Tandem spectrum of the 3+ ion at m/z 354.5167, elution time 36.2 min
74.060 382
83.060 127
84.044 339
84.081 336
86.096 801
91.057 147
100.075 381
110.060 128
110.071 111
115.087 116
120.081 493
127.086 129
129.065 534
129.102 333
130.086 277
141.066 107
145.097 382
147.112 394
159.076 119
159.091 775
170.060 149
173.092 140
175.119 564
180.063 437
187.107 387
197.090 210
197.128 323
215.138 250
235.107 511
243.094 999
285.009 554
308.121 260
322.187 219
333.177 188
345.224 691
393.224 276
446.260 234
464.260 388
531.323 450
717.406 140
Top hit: ATGDWK(+58.01)GLR
Confidence: 75%
Other contenders: none
What each peak is: 74.060 (Imm-T), 86.096 (Imm-L/I), 145.097 (a2), 159.091 (Imm-W), 173.092 (b2), 175.119 (y1), 345.224 (y3), 531.323 (y4), 717.406 (y5)

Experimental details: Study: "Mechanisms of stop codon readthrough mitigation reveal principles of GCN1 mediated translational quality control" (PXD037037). Organisms in this study: Caenorhabditis elegans and Homo sapiens. Digestion enzyme: trypsin. Instrument used: Q Exactive HF. Fragmentation used: HCD.